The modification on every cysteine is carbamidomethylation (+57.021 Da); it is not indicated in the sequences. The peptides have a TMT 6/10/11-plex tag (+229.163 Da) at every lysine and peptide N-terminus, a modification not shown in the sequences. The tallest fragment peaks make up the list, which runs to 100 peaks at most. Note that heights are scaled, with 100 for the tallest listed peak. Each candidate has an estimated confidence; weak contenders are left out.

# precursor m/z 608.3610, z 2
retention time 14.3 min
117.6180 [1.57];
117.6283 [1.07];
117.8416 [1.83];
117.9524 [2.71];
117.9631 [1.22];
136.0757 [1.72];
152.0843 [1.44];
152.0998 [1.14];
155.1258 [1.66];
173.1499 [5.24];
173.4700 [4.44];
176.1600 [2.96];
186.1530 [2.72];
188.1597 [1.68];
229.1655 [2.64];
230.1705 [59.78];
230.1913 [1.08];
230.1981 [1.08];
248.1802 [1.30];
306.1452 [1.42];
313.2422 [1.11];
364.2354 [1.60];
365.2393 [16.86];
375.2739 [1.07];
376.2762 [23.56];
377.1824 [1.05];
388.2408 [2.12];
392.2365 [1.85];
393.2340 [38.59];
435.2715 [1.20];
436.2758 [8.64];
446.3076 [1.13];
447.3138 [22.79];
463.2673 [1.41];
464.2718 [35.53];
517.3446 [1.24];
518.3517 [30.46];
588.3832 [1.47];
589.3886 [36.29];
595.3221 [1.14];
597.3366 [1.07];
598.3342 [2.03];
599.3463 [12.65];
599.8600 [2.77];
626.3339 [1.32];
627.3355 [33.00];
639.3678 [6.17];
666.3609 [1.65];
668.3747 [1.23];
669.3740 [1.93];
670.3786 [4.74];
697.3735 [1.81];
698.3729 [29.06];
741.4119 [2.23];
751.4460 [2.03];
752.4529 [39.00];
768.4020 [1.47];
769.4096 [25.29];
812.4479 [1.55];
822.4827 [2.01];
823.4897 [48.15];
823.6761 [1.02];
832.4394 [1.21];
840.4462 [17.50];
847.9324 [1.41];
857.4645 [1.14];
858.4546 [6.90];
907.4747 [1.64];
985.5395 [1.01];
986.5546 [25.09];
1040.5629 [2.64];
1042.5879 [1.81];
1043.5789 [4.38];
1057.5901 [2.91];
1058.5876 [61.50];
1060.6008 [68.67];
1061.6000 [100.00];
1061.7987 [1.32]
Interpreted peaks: {"376.2762": "y1 +K", "447.3138": "y2 +A", "518.3517": "y3 +A", "589.3886": "y4 +A", "752.4529": "y5 +Y", "823.4897": "y6 +A", "393.2340": "b1 +Y", "464.2718": "b2 +A", "627.3355": "b3 +Y", "698.3729": "b4 +A", "769.4096": "b5 +A", "840.4462": "b6 +A", "365.2393": "a1", "436.2758": "a2", "670.3786": "a4", "741.4119": "a5", "812.4479": "a6", "306.1452": "int AYA", "377.1824": "int AYAA", "136.0757": "Imm-Y", "230.1705": "tag ion"}
Interpretation: YAYAAAK
Probability: 0.99
Modified residues: only the fixed ones
Error: +0.8 ppm
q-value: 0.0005
Source protein: Uncharacterized protein (CHLRE_02g102050v5, A0A2K3E2D1)

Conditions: Sample organism: Chlamydomonas reinhardtii. Recorded for this sample: material: extracellular vesicles from culture medium. Digestion: trypsin. Fragmentation: HCD; instrument: Orbitrap Fusion.